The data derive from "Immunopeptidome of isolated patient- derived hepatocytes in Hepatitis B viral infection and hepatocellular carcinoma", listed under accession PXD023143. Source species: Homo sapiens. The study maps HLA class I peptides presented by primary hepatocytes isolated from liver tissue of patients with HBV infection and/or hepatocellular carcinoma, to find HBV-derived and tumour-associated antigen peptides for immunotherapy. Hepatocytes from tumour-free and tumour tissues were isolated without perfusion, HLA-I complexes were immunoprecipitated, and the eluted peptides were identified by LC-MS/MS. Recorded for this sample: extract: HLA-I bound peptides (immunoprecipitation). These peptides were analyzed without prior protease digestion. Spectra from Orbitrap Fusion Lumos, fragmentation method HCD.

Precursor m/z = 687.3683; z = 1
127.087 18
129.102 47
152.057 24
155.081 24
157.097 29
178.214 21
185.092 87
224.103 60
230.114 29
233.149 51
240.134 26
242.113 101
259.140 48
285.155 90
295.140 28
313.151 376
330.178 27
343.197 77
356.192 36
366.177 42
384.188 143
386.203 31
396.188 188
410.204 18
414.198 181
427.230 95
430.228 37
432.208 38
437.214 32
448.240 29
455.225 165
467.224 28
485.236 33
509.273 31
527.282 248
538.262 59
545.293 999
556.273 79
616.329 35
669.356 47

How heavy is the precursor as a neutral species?
Applying (m/z − 1.00728) × 1 yields 686.361 Da.

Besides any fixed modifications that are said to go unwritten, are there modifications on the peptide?
None to report.

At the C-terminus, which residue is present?
Leucine or isoleucine (L/I)

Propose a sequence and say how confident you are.
AAPSGATL
Match confidence: almost certain, 99%

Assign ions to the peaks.
internal PS-CO: 157.097
internal PS: 185.092
internal PSG-H2O: 224.103
internal GAT: 230.114
y2: 233.149
b3: 240.134
internal PSG: 242.113
internal APSG: 313.151
y4-H2O: 343.197
a5: 356.192
b5-H2O: 366.177
b5: 384.188
internal PSGAT: 414.198
a6: 427.230
y5-H2O: 430.228
b6-H2O: 437.214
y5: 448.240
b6: 455.225
y6-H2O: 527.282
b7-H2O: 538.262
y6: 545.293
b7: 556.273
y7: 616.329
p-H2O: 669.356

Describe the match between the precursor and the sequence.
The computed m/z is 687.3672; the error is therefore +1.6 ppm.

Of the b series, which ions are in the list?
b3, b5, b6 and b7.

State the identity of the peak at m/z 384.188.
m/z 384.188 is b5: the first 5 residues (AAPSG), charge 1+.